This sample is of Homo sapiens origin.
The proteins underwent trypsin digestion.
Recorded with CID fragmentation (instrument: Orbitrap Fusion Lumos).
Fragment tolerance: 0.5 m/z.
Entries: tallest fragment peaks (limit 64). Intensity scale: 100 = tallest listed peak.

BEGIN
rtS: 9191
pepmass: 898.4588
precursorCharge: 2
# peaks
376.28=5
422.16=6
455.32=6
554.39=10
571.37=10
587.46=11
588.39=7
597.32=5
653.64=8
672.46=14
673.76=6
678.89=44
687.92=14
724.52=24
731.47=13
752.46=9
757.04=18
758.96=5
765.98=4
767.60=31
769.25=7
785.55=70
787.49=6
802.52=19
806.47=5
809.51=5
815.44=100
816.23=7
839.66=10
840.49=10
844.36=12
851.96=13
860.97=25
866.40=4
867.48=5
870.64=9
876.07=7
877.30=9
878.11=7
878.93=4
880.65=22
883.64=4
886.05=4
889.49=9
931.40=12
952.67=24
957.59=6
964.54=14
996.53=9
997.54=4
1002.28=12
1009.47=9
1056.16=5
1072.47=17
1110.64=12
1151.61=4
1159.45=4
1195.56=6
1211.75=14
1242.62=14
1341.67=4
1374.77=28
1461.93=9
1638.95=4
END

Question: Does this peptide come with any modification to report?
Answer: Yes, it has a TMT 6/10/11-plex tag on the N-terminus and carbamidomethylation on C14.

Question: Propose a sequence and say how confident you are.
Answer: [+229.1629]-GPAVGIDLGTTYSC[+57.0215]VG, very strong

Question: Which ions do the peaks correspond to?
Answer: 422.16 is y4 | 455.32 is b3 | 554.39 is b4 | 724.52 is b6 | 787.49 is y7 | 839.66 is b7 | 844.36 is y8 | 889.49 is parent-H2O++ | 952.67 is b8 | 957.59 is y9 | 1072.47 is y10 | 1110.64 is b10 | 1211.75 is b11 | 1242.62 is y12 | 1341.67 is y13 | 1374.77 is b12 | 1461.93 is b13

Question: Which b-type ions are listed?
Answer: b3, b4, b6, b7, b8, b10, b11, b12 and b13.

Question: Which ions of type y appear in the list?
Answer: y4, y7, y8, y9, y10, y12 and y13.

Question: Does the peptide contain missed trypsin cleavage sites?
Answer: Zero.

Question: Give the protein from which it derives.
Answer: Heat shock cognate 71 kDa protein (HSPA8, P11142), residues 4 to 19.